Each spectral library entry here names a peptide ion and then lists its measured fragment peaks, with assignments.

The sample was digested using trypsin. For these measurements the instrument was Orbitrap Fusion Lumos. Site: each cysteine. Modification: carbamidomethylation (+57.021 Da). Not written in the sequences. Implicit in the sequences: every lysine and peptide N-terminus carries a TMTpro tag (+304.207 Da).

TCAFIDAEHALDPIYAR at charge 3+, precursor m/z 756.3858
(110.071,20) immonium H
(120.080,11) immonium F
(159.091,3)
(175.118,6) y(1)
(209.102,5) internal HA
(211.143,1) internal PI
(226.809,1)
(226.824,12)
(229.117,2) internal ID
(230.169,1)
(246.155,2) y(2)
(249.097,1) internal EH-H2O
(267.108,3) internal EH
(273.663,3)
(300.154,1) internal IDA
(305.213,2) cleaved tag
(319.167,2)
(320.134,2) internal AEH-H2O
(338.145,3) internal AEH
(374.206,2) internal PIY
(376.186,2) internal FID
(392.191,5) y(3)-NH3
(392.701,4)
(406.261,3) b(1)
(409.182,1) internal AEHA
(409.218,3) y(3)
(431.229,2)
(433.273,2)
(437.212,6) internal HALD
(445.242,2) internal PIYA
(449.243,3)
(451.319,1)
(475.283,2)
(506.756,2)
(522.357,1)
(528.283,9) y(9)^2+
(546.319,1)
(547.313,2)
(564.340,1)
(566.294,6) b(2)
(602.325,3) y(5)-NH3
(619.353,100) y(5)
(637.330,27) b(3)
(661.327,2)
(675.311,8)
(675.376,6)
(675.826,7)
(710.843,5) b(10)^2+
(711.345,6) b(10)^2+ iso1
(734.378,8) y(6)
(750.713,2) parent-NH3^3+
(784.396,26) b(4)
(824.898,7) b(12)^2+
(825.400,9) b(12)^2+ iso1
(847.463,12) y(7)
(861.454,2)
(862.444,4)
(897.479,6) b(5)
(918.499,19) y(8)
(959.492,5)
(1012.505,15) b(6)
(1054.000,1)
(1054.502,2)
(1055.556,9) y(9)
(1057.018,1)
(1083.541,5) b(7)
(1184.594,5) y(10)
(1194.577,1) b(8)-H2O
(1212.585,18) b(8)
(1255.633,3) y(11)
(1259.595,2)
(1260.567,1)
(1370.664,5) y(12)
(1371.666,6) y(12) iso1
(1483.749,2) y(13)
(1488.653,1)
(1631.816,1)
Probability correct: 99%

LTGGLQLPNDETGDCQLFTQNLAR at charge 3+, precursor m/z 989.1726
(175.118,8) y(1)
(212.102,7) internal PN
(214.154,2) internal LQ-CO
(226.821,18)
(230.076,1) internal ND
(242.149,2) internal LQ
(245.076,1) internal DE
(246.155,10) y(2)
(274.103,1) internal TGD
(279.682,3)
(289.094,5) internal CQ
(310.103,2)
(317.198,5)
(327.129,20) internal PND
(344.156,2) internal TQN
(359.239,7) y(3)
(373.739,7)
(390.303,4) a(1)
(411.149,3)
(418.298,17) b(1)
(428.175,6)
(439.145,3)
(440.214,3) internal LPND
(456.171,13) internal PNDE
(473.281,15) y(4)
(494.310,4)
(519.345,8) b(2)
(539.209,3)
(557.219,5) internal PNDET
(562.188,3)
(569.254,2)
(574.795,3)
(576.367,9) b(3)
(582.362,1)
(584.312,3) y(5)-NH3
(601.339,15) y(5)
(632.387,4)
(633.388,61) b(4)
(653.397,3)
(676.353,3)
(685.358,2) y(6)-NH3
(702.387,35) y(6)
(711.256,3)
(718.476,14) a(5)
(729.269,8)
(746.471,46) b(5)
(763.497,9)
(775.422,2)
(832.434,4) y(7)-NH3
(846.532,12) a(6)
(849.454,38) y(7)
(873.527,5)
(874.529,100) b(6)
(898.476,2)
(943.621,5)
(959.617,10)
(962.538,19) y(8)
(1017.356,3)
(1046.481,1) y(18)^2+
(1059.531,1)
(1073.573,2) y(9)-NH3
(1090.599,11) y(9)
(1113.426,1)
(1130.434,2)
(1131.436,2)
(1198.710,3) b(9)
(1233.610,2) y(10)-NH3
(1250.627,17) y(10)
(1261.677,2)
(1313.744,2) b(10)
(1365.656,8) y(11)
(1405.655,2) y(12)-NH3
(1422.669,18) y(12)
(1442.777,3) b(11)
(1506.704,3) y(13)-NH3
(1523.717,13) y(13)
(1634.755,2) y(14)-H2O
(1635.756,2) y(14)-H2O iso1
(1652.765,5) y(14)
(1767.792,3) y(15)
(1881.834,2) y(16)
(1882.839,2) y(16) iso1
(1961.855,3) y(17)-NH3
(1978.889,11) y(17)
(2947.554,1)
(2981.319,3)
(2982.043,2)
Probability correct: 99%

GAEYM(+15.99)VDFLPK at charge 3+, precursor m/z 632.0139
(120.081,17) immonium F
(136.076,27) immonium Y
(213.086,11)
(226.808,4)
(226.822,65)
(230.170,9)
(233.180,6)
(235.107,3)
(247.110,3)
(263.102,3)
(274.690,16) y(2)^2+
(305.214,19) cleaved tag
(311.106,4)
(342.129,15)
(361.198,10)
(362.138,4) internal M(+15.99)VD
(362.235,4) b(1)
(363.193,11)
(376.251,10)
(388.288,16)
(417.905,5)
(433.273,8) b(2)
(434.256,5)
(436.710,19)
(451.319,52) y(1)
(481.205,5)
(489.335,22)
(496.201,5)
(511.759,17)
(522.357,9)
(526.316,7)
(526.814,26)
(548.372,100) y(2)
(550.386,9)
(562.315,42) b(3)
(583.354,13)
(608.406,7)
(611.867,34)
(619.411,16)
(621.863,7)
(636.403,55)
(693.402,12)
(725.378,63) b(4)
(731.342,6)
(749.919,6)
(750.418,28)
(788.770,13)
(790.436,6)
(802.932,3)
(808.419,6) b(5)-CH4SO
(821.426,13)
(822.434,15)
(848.484,9)
(872.412,23) b(5)
(936.526,3)
(1022.504,12) b(7)-CH4SO
(1032.552,3)
(1086.510,10) b(7)
(1101.585,9)
(1105.583,4)
(1107.590,6)
(1419.970,3)
Probability correct: 99%